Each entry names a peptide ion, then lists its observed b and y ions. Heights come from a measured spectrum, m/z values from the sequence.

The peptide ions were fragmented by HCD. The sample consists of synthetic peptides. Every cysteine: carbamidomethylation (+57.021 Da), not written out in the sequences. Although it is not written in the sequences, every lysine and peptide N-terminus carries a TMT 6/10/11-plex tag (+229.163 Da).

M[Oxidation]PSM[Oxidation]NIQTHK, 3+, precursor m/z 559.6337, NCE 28
257.171 [46] (y2²⁺)
307.695 [42] (y3²⁺)
371.724 [20] (y4²⁺)
376.276 [61] (y1)
377.206 [26] (b1)
428.266 [13] (y5²⁺)
485.288 [5] (y6²⁺)
513.335 [82] (y2)
561.290 [19] (b3)
614.382 [100] (y3)
650.848 [14] (y9²⁺)
708.326 [12] (b4)
742.441 [52] (y4)
822.369 [34] (b5)
935.453 [14] (b6)

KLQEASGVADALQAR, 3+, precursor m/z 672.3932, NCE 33
175.119 [28] (y1)
246.156 [6] (y2)
294.218 [17] (b1²⁺)
350.760 [19] (b2²⁺)
374.215 [6] (y3)
414.789 [41] (b3²⁺)
479.310 [77] (b4²⁺)
487.299 [5] (y4)
514.829 [48] (b5²⁺)
558.336 [100] (y5)
586.856 [47] (b7²⁺)
636.390 [34] (b8²⁺)
671.908 [14] (b9²⁺)
700.512 [2] (b2)
729.422 [58] (b10²⁺)
744.400 [16] (y7)
764.940 [24] (b11²⁺)
821.482 [6] (b12²⁺)
828.571 [1] (b3)
843.468 [3] (y8)
885.512 [3] (b13²⁺)
900.490 [8] (y9)
921.030 [4] (b14²⁺)
957.613 [1] (b4)
987.522 [10] (y10)
1058.559 [7] (y11)
1187.601 [4] (y12)

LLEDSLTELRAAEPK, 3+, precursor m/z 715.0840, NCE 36
237.168 [4] (y2²⁺)
343.254 [44] (b1)
376.276 [17] (y1)
450.777 [5] (y6²⁺)
456.338 [19] (b2)
473.328 [100] (y2)
507.319 [100] (y7²⁺)
571.840 [3] (y8²⁺)
585.381 [18] (b3)
602.371 [11] (y3)
673.408 [18] (y4)
678.906 [5] (y10²⁺)
700.408 [87] (b4)
722.422 [74] (y11²⁺)
735.922 [3] (b11²⁺)
744.445 [28] (y5)
771.440 [8] (b12²⁺)
779.936 [16] (y12²⁺)
787.440 [20] (b5)
835.962 [37] (b13²⁺)
844.457 [20] (y13²⁺)
900.546 [20] (y6)
900.999 [42] (y14²⁺)
1001.572 [13] (b7)
1013.630 [2] (y7)
1130.614 [30] (b8)
1142.673 [2] (y8)
1243.721 [6] (y9)
1558.864 [1] (y12)
1670.916 [2] (b13)

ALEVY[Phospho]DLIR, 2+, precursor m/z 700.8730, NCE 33
175.119 [100] (y1)
288.203 [25] (y2)
301.207 [46] (b1)
401.287 [91] (y3)
414.291 [34] (b2)
516.314 [2] (y4)
543.334 [31] (b3)
642.402 [25] (b4)
759.344 [6] (y5)
858.412 [22] (y6)
885.432 [5] (b5)
987.455 [7] (y7)
1000.459 [83] (b6)
1100.539 [22] (y8)
1113.543 [45] (b7)
1226.627 [29] (b8)

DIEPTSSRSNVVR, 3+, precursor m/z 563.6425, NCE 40
175.119 [100] (y1)
274.187 [7] (y2)
345.197 [45] (b1)
365.720 [2] (y6²⁺)
373.256 [4] (y3)
409.236 [5] (y7²⁺)
452.752 [5] (y8²⁺)
458.281 [40] (b2)
487.299 [6] (y4)
503.275 [2] (y9²⁺)
551.802 [70] (y10²⁺)
558.298 [11] (b8²⁺)
574.331 [22] (y5)
587.324 [76] (b3)
601.814 [2] (b9²⁺)
616.323 [5] (y11²⁺)
658.836 [27] (b10²⁺)
672.865 [26] (y12²⁺)
684.377 [2] (b4)
708.370 [15] (b11²⁺)
757.904 [10] (b12²⁺)
785.424 [3] (b5)
872.456 [1] (b6)
1102.596 [1] (y10)

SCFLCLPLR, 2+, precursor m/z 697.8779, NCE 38
175.119 [100] (y1)
317.202 [26] (b1)
385.256 [32] (y3)
477.233 [26] (b2)
498.340 [11] (y4)
624.301 [42] (b3)
658.370 [16] (y5)
737.385 [42] (b4)
771.455 [11] (y6)
897.416 [53] (b5)
918.523 [11] (y7)
1010.500 [26] (b6)
1078.554 [11] (y8)
1220.637 [5] (b8)

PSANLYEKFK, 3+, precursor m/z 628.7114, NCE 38
376.276 [100] (y1)
414.255 [24] (b2)
440.805 [42] (y3²⁺)
485.292 [24] (b3)
505.326 [33] (y4²⁺)
523.344 [50] (y2)
586.858 [26] (y5²⁺)
599.335 [51] (b4)
643.400 [18] (y6²⁺)
681.395 [24] (b8²⁺)
700.421 [19] (y7²⁺)
712.419 [30] (b5)
735.940 [14] (y8²⁺)
754.929 [16] (b9²⁺)
779.456 [21] (y9²⁺)
875.482 [12] (b6)
880.602 [18] (y3)
1004.525 [19] (b7)
1009.645 [15] (y4)
1172.708 [13] (y5)

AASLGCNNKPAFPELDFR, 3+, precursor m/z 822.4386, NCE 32
175.119 [9] (y1)
301.207 [7] (b1)
322.187 [100] (y2)
372.244 [5] (b2)
437.214 [2] (y3)
459.276 [6] (b3)
550.298 [5] (y4)
572.361 [4] (b4)
629.382 [2] (b5)
687.882 [31] (b9²⁺)
724.909 [3] (y10²⁺)
736.408 [1] (b10²⁺)
771.927 [11] (b11²⁺)
776.394 [8] (y6)
781.930 [2] (y11²⁺)
789.413 [2] (b6)
845.461 [18] (b12²⁺)
903.456 [2] (b7)
923.462 [2] (y7)
947.478 [2] (y14²⁺)
958.509 [6] (b14²⁺)
994.499 [1] (y8)
1004.020 [1] (y15²⁺)
1015.051 [1] (b15²⁺)
1017.498 [2] (b8)
1047.536 [2] (y16²⁺)
1072.564 [30] (b16²⁺)
1083.054 [3] (y17²⁺)
1091.552 [14] (y9)
1146.098 [3] (b17²⁺)
1374.756 [1] (b9)